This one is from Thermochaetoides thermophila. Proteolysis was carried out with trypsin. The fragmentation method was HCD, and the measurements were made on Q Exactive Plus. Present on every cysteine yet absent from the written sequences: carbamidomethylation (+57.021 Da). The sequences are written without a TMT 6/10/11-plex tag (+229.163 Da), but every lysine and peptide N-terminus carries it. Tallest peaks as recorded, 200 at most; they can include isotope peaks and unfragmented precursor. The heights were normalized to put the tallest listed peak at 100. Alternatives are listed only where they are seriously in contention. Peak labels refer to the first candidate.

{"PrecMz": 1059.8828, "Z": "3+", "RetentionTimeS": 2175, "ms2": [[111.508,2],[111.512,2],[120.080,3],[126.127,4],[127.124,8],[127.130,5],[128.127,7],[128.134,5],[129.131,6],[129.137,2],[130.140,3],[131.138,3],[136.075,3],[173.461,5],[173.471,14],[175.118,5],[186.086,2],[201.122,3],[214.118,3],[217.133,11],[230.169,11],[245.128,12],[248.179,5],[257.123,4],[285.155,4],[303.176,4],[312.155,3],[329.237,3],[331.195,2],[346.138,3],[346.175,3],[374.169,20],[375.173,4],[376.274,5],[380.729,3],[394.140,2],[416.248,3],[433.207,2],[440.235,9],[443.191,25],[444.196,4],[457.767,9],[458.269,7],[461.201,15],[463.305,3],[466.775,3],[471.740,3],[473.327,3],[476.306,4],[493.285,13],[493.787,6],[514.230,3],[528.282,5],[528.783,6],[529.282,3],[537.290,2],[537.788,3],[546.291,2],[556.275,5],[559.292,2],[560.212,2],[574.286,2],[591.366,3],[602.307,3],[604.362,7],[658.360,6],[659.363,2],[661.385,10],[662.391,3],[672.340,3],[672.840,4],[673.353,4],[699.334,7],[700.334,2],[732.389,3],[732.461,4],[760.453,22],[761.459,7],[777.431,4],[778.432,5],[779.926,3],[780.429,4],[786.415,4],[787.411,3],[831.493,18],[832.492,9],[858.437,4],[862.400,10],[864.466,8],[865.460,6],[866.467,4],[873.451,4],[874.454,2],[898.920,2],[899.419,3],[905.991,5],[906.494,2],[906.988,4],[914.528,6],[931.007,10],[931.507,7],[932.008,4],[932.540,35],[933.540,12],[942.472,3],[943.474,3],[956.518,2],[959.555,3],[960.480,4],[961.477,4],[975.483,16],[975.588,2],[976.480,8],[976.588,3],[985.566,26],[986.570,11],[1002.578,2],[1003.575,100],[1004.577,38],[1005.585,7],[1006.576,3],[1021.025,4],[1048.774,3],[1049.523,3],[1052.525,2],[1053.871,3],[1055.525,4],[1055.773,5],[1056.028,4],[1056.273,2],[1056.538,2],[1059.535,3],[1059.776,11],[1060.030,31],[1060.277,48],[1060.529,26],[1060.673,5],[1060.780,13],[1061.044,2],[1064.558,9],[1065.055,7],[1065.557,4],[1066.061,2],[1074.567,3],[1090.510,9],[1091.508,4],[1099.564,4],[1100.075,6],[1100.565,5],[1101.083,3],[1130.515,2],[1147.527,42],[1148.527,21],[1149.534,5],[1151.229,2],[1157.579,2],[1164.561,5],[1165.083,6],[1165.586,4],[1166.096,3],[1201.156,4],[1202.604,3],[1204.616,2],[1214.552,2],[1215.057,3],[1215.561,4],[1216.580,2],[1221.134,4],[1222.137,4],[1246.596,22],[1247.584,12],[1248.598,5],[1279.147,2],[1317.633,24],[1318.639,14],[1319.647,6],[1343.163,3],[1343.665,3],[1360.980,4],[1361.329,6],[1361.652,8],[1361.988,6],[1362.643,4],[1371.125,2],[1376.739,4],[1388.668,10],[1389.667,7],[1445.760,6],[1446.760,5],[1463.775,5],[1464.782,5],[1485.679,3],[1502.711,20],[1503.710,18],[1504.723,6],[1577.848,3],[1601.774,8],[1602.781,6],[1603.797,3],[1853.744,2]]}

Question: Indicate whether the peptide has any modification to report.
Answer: No modifications to list.

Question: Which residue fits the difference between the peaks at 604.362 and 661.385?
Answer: The gap amounts to 57.023; the matching residue is glycine (G) at residue mass 57.021.

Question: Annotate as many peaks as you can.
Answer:
y1: 175.118
y2: 303.176
y3: 440.235
y5: 699.334
y6: 862.400
y7: 975.483
y8: 1090.510
y9: 1147.527
y10: 1246.596
y11: 1317.633
y12: 1388.668
y13: 1502.711
y14: 1601.774
b1: 329.237
b2: 476.306
b3: 604.362
b4: 661.385
b5: 760.453
b6: 831.493
b7: 932.540
b8: 1003.575
b11: 1376.739
b12: 1463.775
y9-17: 1130.515
y13-17: 1485.679
y21-18(2+): 1165.083
y25-17(2+): 1343.163
b7-18: 914.528
b8-18: 985.566
b12-18: 1445.760
a5: 732.461
p-18(3+): 1053.871
internal-QG: 186.086
internal-SL: 201.122
internal-VN: 214.118
internal-PF-28: 217.133
internal-PF: 245.128
internal-NAA: 257.123
internal-QGV: 285.155
internal-PFE: 374.169
internal-PFES: 461.201
internal-PFESL: 574.286
internal-PFESLV: 673.353
immonium F: 120.080
immonium Y: 136.075
intact tag: 230.169
tag reporter: 126.127
tag reporter: 127.124
tag reporter: 127.130
tag reporter: 128.127
tag reporter: 128.134
tag reporter: 129.131
tag reporter: 129.137
tag reporter: 130.140
tag reporter: 131.138
internal-PFE+i: 375.173
b4+i: 662.391
y5+i: 700.334
b5+i: 761.459
b6+i: 832.492
b7+i: 933.540
y7+i: 976.480
b8-18+i: 986.570
b8+i: 1004.577
b8+2i: 1005.585
y8+i: 1091.508
y9+i: 1148.527
y9+2i: 1149.534
y21-18(2+)+i: 1165.586
y21-18(2+)+2i: 1166.096
y11+i: 1318.639
y11+2i: 1319.647
y25-17(2+)+i: 1343.665
y12+i: 1389.667
b12-18+i: 1446.760
b12+i: 1464.782
y13+i: 1503.710
y13+2i: 1504.723
y14+i: 1602.781
y14+2i: 1603.797

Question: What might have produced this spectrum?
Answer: VFQGVATAPFESLVNAAVGDLYCVHQR (99%)